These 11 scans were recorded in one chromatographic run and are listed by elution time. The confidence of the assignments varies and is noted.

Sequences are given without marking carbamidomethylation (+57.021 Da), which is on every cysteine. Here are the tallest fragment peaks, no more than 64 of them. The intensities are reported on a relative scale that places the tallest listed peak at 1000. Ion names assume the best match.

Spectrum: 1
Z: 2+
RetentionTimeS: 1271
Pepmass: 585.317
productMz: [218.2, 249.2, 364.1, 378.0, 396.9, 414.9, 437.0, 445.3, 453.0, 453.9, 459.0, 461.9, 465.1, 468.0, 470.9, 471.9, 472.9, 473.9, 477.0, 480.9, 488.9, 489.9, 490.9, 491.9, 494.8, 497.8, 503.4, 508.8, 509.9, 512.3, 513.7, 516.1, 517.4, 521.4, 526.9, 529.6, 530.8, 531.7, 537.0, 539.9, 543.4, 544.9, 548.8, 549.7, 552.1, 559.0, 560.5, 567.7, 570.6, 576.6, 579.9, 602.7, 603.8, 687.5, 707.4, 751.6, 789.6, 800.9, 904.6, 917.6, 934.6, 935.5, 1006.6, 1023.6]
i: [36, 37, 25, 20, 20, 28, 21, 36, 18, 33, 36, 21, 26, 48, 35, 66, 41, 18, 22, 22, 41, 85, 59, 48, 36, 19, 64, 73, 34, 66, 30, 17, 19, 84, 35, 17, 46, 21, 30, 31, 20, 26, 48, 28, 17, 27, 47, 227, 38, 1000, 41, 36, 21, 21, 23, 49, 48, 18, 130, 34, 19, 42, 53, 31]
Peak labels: 218.2 y2, 249.2 b2-NH3, 364.1 b3-NH3, 521.4 y9++, 560.5 y5, 576.6 prec-H2O++, 707.4 b6-H2O, 789.6 y7, 904.6 y8, 934.6 b8-H2O, 935.5 b8-NH3, 1006.6 b9-NH3
Rank 1: QHDTKDKVAK
Match probability: 0.95
Not ruled out: n/a
PTMs: none; Measured neutral mass: 1168.619 Da

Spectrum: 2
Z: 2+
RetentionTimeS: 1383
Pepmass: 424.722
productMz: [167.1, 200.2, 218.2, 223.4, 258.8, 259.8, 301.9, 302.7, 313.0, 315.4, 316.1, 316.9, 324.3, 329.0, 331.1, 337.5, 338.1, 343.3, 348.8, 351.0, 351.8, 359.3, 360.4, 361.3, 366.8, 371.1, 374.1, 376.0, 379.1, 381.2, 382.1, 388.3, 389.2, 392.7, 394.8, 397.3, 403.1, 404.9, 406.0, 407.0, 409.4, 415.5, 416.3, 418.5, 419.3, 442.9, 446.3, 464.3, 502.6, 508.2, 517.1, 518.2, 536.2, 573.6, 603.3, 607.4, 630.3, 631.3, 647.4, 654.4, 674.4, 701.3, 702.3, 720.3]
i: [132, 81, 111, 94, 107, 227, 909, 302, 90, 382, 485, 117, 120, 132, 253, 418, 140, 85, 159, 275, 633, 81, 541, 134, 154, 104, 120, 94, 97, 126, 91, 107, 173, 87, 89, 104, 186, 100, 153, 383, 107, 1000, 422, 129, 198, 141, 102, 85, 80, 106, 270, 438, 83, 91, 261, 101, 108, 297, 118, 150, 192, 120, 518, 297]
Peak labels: no ion series assigned
Rank 1: no reliable match
Measured neutral mass: 847.429 Da

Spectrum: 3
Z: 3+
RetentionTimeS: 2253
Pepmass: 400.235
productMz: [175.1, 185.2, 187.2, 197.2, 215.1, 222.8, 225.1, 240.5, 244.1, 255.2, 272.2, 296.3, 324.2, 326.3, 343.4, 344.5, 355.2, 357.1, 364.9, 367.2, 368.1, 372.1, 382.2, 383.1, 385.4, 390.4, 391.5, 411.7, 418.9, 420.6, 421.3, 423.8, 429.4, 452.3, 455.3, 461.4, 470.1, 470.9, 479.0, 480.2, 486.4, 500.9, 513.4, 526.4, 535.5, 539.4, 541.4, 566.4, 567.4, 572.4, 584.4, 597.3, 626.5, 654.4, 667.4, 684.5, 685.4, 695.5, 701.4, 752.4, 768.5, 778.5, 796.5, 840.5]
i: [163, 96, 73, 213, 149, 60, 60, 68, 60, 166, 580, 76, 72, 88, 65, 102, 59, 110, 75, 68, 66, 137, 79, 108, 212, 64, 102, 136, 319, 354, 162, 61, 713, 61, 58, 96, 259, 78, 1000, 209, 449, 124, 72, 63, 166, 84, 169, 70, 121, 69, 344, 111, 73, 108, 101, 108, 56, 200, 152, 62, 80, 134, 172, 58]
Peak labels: 175.1 y1, 215.1 a2, 225.1 b2-H2O, 255.2 y2-NH3, 272.2 y2, 324.2 b3-H2O, 385.4 y3, 429.4 y7++, 479.0 y8++, 486.4 y4, 535.5 y9++, 567.4 b5-H2O, 597.3 y5-NH3, 695.5 b6-H2O, 701.4 y6, 796.5 b7-H2O, 840.5 y7-NH3
Rank 1: ELVRSQTLPR
Match probability: 0.99
Not ruled out: n/a
PTMs: none; Measured neutral mass: 1197.683 Da

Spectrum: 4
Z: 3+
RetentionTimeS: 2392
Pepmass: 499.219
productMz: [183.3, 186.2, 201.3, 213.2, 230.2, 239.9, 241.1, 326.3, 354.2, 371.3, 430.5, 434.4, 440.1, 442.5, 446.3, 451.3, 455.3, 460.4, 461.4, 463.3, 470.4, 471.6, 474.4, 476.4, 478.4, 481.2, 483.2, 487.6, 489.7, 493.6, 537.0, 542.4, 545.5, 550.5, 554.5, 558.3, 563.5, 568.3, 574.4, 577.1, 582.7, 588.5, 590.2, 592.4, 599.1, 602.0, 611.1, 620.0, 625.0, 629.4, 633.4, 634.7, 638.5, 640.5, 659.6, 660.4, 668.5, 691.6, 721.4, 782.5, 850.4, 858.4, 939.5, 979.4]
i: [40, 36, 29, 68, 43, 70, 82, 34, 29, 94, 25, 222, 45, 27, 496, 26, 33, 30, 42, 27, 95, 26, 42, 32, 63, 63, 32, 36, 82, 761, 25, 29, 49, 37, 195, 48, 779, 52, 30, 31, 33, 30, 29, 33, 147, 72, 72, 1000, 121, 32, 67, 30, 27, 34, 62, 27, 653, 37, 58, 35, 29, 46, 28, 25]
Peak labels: no ion series assigned
Rank 1: none found
Measured neutral mass: 1494.635 Da

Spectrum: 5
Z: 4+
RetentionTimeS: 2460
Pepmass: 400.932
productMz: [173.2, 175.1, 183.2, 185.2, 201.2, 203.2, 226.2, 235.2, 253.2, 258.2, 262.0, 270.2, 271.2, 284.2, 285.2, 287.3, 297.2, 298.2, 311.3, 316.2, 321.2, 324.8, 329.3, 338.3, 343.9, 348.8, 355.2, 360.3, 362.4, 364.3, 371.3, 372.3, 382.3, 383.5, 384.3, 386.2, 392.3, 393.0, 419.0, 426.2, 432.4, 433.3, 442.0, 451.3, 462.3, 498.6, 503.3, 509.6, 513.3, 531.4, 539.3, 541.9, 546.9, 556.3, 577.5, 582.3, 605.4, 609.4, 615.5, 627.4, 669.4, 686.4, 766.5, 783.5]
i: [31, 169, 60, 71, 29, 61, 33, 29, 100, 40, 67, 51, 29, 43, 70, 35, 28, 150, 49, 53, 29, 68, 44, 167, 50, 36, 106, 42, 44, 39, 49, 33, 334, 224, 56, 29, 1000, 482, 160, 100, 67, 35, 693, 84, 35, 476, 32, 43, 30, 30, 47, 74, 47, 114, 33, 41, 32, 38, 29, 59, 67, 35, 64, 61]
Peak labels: 175.1 y1, 426.2 b10++, 462.3 y4, 498.6 y11++ or b12++
Rank 1: AGSSESSSSAGSSGSLSR
Match probability: 0.45
Not ruled out: n/a
Measured neutral mass: 1599.699 Da

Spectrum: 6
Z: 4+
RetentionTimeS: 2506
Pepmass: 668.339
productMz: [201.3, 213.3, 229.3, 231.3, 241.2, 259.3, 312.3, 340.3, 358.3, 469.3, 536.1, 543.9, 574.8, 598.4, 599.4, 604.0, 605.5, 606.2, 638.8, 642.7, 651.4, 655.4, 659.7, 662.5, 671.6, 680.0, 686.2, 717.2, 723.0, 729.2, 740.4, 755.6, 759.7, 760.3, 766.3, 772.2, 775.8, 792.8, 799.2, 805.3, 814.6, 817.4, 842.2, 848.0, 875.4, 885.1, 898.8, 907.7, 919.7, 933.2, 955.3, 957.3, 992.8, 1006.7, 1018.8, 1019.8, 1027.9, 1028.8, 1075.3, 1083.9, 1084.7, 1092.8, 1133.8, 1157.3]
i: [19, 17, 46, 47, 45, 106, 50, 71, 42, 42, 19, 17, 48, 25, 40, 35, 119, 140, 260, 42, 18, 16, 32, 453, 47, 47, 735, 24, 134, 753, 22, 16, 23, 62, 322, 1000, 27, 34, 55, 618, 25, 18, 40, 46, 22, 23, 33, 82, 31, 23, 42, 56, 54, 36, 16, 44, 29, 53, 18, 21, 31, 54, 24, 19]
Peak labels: no ion series assigned
Rank 1: no reliable match
Measured neutral mass: 2669.327 Da

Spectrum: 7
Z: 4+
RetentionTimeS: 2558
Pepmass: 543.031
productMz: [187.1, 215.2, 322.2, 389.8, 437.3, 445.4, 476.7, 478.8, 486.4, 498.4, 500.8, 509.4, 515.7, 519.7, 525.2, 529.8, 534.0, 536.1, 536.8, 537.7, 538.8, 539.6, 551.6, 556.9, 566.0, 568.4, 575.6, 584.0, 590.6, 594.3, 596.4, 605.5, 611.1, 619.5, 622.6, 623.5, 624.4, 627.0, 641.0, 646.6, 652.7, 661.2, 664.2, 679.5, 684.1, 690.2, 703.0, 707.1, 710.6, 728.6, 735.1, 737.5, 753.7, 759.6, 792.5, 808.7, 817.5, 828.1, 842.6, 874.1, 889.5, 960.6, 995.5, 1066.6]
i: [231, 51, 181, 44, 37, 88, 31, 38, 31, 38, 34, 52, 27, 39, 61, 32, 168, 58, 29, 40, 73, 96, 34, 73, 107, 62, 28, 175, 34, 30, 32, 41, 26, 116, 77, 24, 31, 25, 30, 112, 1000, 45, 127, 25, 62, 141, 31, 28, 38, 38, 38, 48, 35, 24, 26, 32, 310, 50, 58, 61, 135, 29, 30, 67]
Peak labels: 187.1 a2, 215.2 b2, 322.2 y2, 437.3 y3, 445.4 y7++, 536.1 y4, 536.8 b9++, 605.5 b10++, 641.0 b11++, 646.6 y16-H2O+++ or y16-NH3+++, 652.7 y16+++, 664.2 y5, 690.2 y17+++, 792.5 y6, 817.5 b14++, 889.5 y7, 960.6 y8
Rank 1: TLSEEERKVHAPQQVDFR
Match probability: 0.98
Not ruled out: n/a
PTMs: none; Measured neutral mass: 2168.095 Da

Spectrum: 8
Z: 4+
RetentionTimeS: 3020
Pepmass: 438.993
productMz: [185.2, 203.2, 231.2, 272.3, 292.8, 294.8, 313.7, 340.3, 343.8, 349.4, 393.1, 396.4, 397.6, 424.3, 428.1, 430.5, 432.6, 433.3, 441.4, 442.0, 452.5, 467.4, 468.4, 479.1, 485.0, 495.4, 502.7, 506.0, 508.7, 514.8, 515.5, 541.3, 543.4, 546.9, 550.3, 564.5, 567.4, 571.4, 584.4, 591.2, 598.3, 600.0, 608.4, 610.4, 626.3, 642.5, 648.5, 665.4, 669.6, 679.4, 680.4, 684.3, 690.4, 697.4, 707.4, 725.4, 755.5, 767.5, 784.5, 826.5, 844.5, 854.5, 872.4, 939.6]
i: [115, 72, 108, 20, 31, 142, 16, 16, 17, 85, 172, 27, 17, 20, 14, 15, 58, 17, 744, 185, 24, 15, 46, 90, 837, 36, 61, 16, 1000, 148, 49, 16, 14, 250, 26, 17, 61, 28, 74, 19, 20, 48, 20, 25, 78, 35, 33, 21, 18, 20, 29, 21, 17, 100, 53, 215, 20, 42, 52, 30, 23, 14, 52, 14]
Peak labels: no ion series assigned
Rank 1: unassigned
Measured neutral mass: 1751.943 Da

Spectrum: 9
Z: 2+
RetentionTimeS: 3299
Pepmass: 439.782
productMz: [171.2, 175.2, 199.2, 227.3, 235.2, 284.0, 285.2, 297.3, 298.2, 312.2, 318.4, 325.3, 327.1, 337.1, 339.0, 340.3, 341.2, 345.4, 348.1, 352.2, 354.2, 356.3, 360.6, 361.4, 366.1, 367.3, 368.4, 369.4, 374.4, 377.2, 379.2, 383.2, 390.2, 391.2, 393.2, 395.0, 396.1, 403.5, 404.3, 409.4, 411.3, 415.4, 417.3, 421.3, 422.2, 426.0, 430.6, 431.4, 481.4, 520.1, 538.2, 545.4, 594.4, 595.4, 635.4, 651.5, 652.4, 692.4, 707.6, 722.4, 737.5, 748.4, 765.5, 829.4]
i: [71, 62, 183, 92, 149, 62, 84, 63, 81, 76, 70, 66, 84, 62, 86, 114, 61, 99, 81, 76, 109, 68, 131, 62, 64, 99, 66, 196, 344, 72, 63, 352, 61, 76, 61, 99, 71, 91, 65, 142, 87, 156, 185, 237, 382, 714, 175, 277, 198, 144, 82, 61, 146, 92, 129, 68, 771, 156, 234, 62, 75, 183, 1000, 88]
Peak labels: 171.2 b2, 175.2 y1, 284.0 b3, 298.2 y5++, 312.2 y2, 383.2 y3
Rank 1: AVLVIAHR
Match probability: 0.65
Not ruled out: n/a
Measured neutral mass: 877.549 Da

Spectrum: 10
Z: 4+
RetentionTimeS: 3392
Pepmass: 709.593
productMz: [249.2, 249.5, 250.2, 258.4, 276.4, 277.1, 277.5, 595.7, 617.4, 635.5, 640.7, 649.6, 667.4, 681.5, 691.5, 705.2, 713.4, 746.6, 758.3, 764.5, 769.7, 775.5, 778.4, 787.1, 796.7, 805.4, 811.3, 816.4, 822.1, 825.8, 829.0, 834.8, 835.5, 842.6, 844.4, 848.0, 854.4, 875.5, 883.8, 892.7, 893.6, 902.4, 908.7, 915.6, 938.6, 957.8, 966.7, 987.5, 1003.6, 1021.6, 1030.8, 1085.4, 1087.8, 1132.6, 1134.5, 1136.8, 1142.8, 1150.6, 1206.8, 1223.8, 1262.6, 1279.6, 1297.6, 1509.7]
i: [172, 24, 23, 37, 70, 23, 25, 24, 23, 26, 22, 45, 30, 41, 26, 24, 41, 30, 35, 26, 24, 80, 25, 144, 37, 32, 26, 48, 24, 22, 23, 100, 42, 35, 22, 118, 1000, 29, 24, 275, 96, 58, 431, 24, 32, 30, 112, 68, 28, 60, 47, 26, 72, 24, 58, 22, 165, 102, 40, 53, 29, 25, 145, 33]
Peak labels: no ion series assigned
Rank 1: none found
Measured neutral mass: 2834.343 Da

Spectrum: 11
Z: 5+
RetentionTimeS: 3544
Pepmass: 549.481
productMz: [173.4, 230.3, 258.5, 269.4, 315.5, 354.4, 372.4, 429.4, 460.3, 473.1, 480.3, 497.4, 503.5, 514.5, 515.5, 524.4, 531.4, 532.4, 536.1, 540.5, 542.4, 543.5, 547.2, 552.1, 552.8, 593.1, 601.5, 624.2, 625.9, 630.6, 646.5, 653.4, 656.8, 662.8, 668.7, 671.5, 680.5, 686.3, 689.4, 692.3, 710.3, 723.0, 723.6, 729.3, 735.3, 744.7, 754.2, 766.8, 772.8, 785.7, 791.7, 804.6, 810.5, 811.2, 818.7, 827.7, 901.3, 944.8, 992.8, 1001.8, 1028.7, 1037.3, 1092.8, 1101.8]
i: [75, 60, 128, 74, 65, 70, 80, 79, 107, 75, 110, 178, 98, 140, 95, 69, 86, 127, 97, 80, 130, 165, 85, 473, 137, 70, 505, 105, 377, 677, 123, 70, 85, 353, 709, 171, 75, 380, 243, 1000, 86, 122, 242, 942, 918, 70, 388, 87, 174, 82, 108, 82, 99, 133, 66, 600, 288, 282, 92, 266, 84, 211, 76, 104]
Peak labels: no ion series assigned
Rank 1: none found
Measured neutral mass: 2742.369 Da

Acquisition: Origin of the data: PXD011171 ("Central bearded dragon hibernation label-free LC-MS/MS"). Source organism: Pogona vitticeps. The study profiles transcriptome and proteome changes across the hibernation season in a reptile, the central bearded dragon. Brain, heart and skeletal muscle were taken from three male animals per time point; proteomics compared late hibernation with 2 months post-arousal using label-free quantification. Digestion was done with trypsin. The instrument used was Orbitrap Fusion Lumos. Low-resolution MS/MS; allow 0.5 m/z on fragment masses.